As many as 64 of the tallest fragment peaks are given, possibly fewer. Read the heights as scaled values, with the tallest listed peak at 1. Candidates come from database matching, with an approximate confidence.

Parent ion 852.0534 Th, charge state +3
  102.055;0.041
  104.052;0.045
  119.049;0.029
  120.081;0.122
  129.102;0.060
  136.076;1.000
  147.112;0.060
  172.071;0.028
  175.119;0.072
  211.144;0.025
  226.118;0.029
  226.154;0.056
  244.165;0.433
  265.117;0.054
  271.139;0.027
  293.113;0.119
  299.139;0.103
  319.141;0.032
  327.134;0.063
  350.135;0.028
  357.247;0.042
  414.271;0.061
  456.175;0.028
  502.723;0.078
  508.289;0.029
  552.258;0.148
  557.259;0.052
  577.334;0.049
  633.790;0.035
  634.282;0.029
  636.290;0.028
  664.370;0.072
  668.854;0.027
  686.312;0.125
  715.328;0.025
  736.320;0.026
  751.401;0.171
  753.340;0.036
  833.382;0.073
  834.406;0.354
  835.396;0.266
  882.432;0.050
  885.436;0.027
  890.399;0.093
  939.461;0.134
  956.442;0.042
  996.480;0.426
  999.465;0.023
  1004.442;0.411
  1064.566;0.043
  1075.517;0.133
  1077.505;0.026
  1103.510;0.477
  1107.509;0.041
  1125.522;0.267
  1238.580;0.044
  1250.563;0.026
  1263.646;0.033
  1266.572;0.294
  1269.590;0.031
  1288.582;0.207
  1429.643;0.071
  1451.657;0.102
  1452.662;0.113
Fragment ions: 102.06 [immonium E], 104.05 [immonium M], 120.08 [b2-NH3²⁺], 129.10 [y1-H2O], 136.08 [immonium Y], 147.11 [y1], 172.07 [int GN], 211.14 [int LP], 226.15 [y2-H2O], 244.17 [y2], 265.12 [int YE-CO], 271.14 [int GNV], 293.11 [int YE], 299.14 [int YY-CO], 319.14 [int FGN], 327.13 [int YY], 350.14 [int YEG], 357.25 [y3], 414.27 [y4], 456.18 [int YYE], 502.72 [b9²⁺], 552.26 [b10²⁺], 557.26 [b5], 577.33 [y5], 633.79 [b11²⁺], 636.29 [y12-NH3²⁺], 664.37 [y6], 686.31 [b6], 715.33 [b12²⁺], 751.40 [y7], 833.38 [b7], 882.43 [y8], 890.40 [b8], 939.46 [y9], 996.48 [y10], 999.47 [y18²⁺], 1004.44 [b9], 1075.52 [a10], 1103.51 [b10], 1107.51 [y11-H2O], 1125.52 [y11], 1238.58 [a11], 1266.57 [b11], 1288.58 [y12], 1429.64 [b12], 1451.66 [y13], 1452.66 [y13 13C]
Proposed peptides:
1) RVGEDEFGNVYYEGGMSSYGLPK (0.99)
PTMs: none; Theoretical neutral mass: 2553.1482 Da; Order not fixed by the main ion series: R1-D5

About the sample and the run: Peptides were generated by digestion with trypsin. Fragment spectra were generated by HCD and measured on Orbitrap Exploris 480.